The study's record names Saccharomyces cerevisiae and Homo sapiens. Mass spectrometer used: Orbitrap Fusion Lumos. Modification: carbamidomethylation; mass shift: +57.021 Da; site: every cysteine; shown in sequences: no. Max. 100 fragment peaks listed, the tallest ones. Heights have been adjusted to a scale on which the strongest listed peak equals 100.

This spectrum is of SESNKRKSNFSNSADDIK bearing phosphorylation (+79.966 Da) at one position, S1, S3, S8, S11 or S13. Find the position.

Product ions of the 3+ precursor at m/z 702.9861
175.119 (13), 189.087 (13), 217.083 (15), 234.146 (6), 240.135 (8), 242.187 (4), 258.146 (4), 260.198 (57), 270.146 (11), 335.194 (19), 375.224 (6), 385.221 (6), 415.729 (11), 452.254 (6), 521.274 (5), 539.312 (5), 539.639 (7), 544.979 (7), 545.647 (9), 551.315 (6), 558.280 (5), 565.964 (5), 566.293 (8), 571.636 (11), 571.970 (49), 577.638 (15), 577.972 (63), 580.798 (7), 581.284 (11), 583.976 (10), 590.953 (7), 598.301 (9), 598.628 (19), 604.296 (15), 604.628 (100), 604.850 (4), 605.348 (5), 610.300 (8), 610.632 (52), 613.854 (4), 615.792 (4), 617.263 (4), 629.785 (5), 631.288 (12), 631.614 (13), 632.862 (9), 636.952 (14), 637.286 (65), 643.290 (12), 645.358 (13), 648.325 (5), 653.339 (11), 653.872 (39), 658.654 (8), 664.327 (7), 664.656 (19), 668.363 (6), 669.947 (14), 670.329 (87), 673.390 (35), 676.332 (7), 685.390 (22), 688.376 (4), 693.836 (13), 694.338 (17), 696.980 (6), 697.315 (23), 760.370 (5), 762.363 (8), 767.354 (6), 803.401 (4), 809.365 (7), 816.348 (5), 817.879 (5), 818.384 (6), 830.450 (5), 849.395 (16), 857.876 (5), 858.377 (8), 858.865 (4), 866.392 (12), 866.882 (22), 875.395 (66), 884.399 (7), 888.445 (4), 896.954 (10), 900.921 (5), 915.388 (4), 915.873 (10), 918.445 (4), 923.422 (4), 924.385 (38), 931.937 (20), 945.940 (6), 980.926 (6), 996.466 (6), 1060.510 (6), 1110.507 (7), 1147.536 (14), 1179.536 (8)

It sits on S8: SESNKRKS(ph)NFSNSADDIK. A fit to y8 at 849.395, y9 at 996.466 and y10 at 1110.507 is obtained with S8 and not with S11. The observation of b7²⁺ at 415.729 and b7 at 830.450 is consistent with S8 and inconsistent with S3. The evidence from y7 at 762.363, y8 at 849.395 and y10 at 1110.507 fits S8 and not S13.

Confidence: 0.90
Alternative assignments: SES(ph)NKRKSNFSNSADDIK, probability 0.10
What each peak is under the best match: a2 (189.087); b2 (217.083); y2-H2O (242.187); y2 (260.198); y3 (375.224); b7²⁺ (415.729); b10-H3PO4²⁺ (580.798); b10²⁺ (629.785); y6-NH3 (631.288); y6 (648.325); p-H3PO4³⁺ (670.329); p-H2O³⁺ (696.980); p-NH3³⁺ (697.315); b14-H3PO4²⁺ (760.370); y7 (762.363); b14²⁺ (809.365); b15-H3PO4²⁺ (817.879); b15-H3PO4²⁺ isotope (818.384); b7 (830.450); y8 (849.395); b16-H3PO4²⁺ (875.395); y16-H3PO4²⁺ (896.954); b16-H2O²⁺ (915.388); b16-NH3²⁺ (915.873); b16²⁺ (924.385); b17-H3PO4²⁺ (931.937); y16²⁺ (945.940); b17²⁺ (980.926); y9 (996.466); y10 (1110.507); y11-H3PO4 (1179.536)